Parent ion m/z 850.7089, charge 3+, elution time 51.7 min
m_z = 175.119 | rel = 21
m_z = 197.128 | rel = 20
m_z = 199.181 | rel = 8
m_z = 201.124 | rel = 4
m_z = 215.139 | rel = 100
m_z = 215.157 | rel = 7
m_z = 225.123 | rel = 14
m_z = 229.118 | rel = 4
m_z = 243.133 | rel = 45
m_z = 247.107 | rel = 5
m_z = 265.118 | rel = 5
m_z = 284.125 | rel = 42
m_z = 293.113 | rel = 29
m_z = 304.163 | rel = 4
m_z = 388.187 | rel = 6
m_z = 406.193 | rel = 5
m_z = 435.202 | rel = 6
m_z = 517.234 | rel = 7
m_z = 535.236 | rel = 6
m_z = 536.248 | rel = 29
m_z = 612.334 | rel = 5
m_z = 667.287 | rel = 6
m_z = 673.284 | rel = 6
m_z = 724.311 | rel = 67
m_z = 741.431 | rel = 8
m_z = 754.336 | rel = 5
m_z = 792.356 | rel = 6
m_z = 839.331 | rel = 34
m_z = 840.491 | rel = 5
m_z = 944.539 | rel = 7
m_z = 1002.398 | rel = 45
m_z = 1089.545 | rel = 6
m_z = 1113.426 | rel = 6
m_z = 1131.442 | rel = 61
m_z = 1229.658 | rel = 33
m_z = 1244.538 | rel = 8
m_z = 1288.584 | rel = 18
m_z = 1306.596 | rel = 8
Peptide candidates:
1. ELYEVERDGNTIEYDGMTMER 99%
Molecular formula: C106H164N28O41S2
Precursor error: -0.1 ppm
Intensity explained: 78%
Species: Escherichia coli
Peaks accounted for:
215.139,a2
724.311,y6
1131.442,y9
243.133,b2
1002.398,y8
839.331,y7
536.248,y4
293.113,internal YE
175.119,y1
1288.584,b11-H2O
225.123,b2-H2O
1244.538,y10
1306.596,b11
517.234,b4-H2O
435.202,y3
1113.426,y9-H2O
388.187,b3-H2O
667.287,y5
535.236,b4
673.284,y11^2
265.118,internal YE-CO
406.193,b3
201.124,internal EV-CO
229.118,internal EV
304.163,y2

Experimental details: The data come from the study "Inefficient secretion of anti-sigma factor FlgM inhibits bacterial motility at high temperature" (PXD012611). Sample: Escherichia coli. Experimental condition: run type: fraction series; material: cells; pool: peptides of all growth temperatures (37°C and 42°C); extract: high pH reversed-phase peptide fraction. Proteins were subjected to digestion with trypsin. Acquisition was done on Q Exactive.